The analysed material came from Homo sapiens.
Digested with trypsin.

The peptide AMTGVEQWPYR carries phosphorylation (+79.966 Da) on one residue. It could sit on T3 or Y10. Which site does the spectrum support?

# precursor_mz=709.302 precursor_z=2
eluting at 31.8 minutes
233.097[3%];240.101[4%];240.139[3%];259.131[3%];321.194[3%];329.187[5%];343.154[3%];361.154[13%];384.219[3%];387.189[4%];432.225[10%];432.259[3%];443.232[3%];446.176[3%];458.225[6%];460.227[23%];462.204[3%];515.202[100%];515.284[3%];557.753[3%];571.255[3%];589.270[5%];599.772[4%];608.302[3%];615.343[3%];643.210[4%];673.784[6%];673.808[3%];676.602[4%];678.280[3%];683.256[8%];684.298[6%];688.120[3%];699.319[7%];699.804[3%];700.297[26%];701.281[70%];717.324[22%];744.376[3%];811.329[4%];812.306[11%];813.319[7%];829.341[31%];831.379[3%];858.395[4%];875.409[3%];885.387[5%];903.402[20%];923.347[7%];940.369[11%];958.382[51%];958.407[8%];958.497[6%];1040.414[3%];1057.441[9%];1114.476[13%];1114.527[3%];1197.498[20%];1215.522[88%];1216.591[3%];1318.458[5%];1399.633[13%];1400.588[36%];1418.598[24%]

Looking at y3 at 515.202, y4 at 701.281 and y6 at 958.382, the match is with Y10, not with T3. The site turns out to be Y10: AMTGVEQWPY[+79.9663]R.

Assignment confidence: 99%
Assigned peaks:
m/z 515.202: y3
m/z 701.281: y4
m/z 829.341: y5
m/z 958.382: y6
m/z 1114.476: y8
m/z 1215.522: y9
m/z 673.784: y10(2+)
m/z 361.154: b4
m/z 460.227: b5
m/z 589.270: b6
m/z 717.324: b7
m/z 903.402: b8
m/z 812.306: y5-NH3
m/z 940.369: y6-H2O
m/z 571.255: b6-H2O
m/z 699.319: b7-H2O
m/z 885.387: b8-H2O
m/z 432.225: a5
m/z 875.409: a8
m/z 700.297: parent-H2O(2+)
m/z 233.097: int(MT)
m/z 387.189: int(TGVE)